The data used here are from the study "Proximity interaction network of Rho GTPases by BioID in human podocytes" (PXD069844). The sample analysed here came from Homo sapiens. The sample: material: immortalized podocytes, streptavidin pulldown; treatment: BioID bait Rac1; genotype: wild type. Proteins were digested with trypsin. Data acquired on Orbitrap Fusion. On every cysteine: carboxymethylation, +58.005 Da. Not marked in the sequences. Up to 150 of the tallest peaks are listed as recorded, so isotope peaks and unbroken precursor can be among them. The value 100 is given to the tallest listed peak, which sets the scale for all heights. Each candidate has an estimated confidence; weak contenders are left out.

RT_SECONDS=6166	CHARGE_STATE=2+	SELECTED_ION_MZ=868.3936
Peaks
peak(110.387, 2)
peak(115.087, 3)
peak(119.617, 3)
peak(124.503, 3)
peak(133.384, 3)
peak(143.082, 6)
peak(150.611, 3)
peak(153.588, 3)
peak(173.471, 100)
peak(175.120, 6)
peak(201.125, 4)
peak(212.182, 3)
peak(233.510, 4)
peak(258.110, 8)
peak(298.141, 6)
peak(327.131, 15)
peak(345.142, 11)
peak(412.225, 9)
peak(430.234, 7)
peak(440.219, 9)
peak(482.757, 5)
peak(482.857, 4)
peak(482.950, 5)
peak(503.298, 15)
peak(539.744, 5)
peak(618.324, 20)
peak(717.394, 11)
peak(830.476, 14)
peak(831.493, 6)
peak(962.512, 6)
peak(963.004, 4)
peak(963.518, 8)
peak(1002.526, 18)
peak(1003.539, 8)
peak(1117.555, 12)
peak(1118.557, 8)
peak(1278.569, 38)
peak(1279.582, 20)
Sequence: AADSICDGDLVDSQIR [0.99]
Monoisotopic mass: 1734.7730 Da
Intensity explained: 53%
Bond coverage: 11 of 15
Protein's organism: Homo sapiens
Precursor neutral mass: 1734.773 Da
Residues the ladder does not order: G8-D9, S13-I15
Assignments:
a2	115.087
b2	143.082
y1	175.120
int. SI	201.125
b3	258.110
b4-H2O	327.131
b4	345.142
b5-H2O	440.219
y4	503.298
y5	618.324
y6	717.394
y7	830.476
y9	1002.526
y10	1117.555
y10 iso1	1118.557
y11	1278.569
y11 iso1	1279.582